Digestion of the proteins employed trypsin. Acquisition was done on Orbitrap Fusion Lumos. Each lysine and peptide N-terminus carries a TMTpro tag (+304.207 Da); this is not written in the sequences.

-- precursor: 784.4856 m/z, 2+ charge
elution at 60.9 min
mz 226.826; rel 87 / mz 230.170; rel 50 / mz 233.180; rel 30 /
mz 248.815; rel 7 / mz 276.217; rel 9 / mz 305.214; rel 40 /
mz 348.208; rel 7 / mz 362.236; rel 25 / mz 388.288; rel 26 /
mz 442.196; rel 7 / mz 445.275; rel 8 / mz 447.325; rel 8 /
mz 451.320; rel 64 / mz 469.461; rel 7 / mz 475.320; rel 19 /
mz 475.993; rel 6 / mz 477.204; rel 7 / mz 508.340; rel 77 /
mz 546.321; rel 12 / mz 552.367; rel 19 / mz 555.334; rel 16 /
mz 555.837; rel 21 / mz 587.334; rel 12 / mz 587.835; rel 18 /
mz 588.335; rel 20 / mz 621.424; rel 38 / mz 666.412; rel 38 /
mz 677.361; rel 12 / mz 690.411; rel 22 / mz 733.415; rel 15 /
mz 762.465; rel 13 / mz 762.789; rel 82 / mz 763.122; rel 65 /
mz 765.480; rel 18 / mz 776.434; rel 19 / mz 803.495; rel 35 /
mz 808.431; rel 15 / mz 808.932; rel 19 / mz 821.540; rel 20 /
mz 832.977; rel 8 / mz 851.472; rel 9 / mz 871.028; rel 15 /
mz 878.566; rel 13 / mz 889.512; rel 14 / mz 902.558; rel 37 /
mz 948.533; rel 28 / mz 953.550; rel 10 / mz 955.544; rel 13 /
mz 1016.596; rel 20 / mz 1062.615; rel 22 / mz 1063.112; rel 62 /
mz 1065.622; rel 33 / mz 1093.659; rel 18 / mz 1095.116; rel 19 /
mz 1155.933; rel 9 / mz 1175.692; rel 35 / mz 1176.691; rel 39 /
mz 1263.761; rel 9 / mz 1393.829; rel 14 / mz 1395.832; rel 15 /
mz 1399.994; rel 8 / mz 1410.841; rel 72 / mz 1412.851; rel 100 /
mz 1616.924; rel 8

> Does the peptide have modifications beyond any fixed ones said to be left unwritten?
No.

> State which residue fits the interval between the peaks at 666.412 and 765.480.
The gap comes to 99.068. The residue that fits is valine (V), residue mass 99.068.

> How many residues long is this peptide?
The peptide has 10 residues.

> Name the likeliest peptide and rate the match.
GLGGTLVNTK
Match confidence: almost certain

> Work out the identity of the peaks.
y1 = 451.320, y2 = 552.367, y3 = 666.412, y4 = 765.480, y5 = 878.566, y8 = 1093.659, b1 = 362.236, b2 = 475.320, b5 = 690.411, b6 = 803.495, b7 = 902.558, a2 = 447.325, tag ion = 305.214